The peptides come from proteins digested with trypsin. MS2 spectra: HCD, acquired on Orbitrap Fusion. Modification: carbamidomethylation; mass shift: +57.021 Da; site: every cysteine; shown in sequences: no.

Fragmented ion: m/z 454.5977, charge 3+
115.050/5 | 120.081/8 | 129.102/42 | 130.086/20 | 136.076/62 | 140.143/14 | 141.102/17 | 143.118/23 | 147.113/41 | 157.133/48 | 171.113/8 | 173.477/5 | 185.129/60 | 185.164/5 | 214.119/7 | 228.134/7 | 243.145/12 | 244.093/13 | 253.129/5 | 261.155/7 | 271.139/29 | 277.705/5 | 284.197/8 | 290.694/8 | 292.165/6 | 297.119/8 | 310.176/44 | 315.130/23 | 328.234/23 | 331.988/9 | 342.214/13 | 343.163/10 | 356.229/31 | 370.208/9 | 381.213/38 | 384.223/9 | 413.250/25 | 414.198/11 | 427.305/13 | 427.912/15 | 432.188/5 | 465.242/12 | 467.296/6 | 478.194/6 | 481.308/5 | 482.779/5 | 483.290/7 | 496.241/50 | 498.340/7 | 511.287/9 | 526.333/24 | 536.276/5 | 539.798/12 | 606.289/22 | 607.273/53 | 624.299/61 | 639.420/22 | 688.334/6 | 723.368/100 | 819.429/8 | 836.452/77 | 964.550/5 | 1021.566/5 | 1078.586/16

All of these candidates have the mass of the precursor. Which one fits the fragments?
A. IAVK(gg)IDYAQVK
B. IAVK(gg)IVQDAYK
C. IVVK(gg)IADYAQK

IAVK(gg)IVQDAYK, labeled B. Matches among the b and y ions: 9 for A, 13 for B and 2 for C.

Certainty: high
Peak annotations:
- y1-H2O, 129.102
- y1-NH3, 130.086
- imm. Y, 136.076
- internal AV-CO, 143.118
- y1, 147.113
- a2, 157.133
- internal AV, 171.113
- b2, 185.129
- internal VQ, 228.134
- internal QD, 244.093
- b3, 284.197
- y2-H2O, 292.165
- y2, 310.176
- internal QDA, 315.130
- internal K(gg)I-CO, 328.234
- internal VK(gg), 342.214
- internal VQD, 343.163
- internal K(gg)I, 356.229
- y3, 381.213
- internal AVK(gg), 413.250
- internal VQDA, 414.198
- internal QDAY, 478.194
- b8-NH3^2+, 482.779
- y4, 496.241
- a4, 498.340
- b4, 526.333
- y8^2+, 539.798
- y5-H2O, 606.289
- y5-NH3, 607.273
- y5, 624.299
- b5, 639.420
- y6, 723.368
- y7-NH3, 819.429
- y7, 836.452
- b8-NH3, 964.550
- y8, 1078.586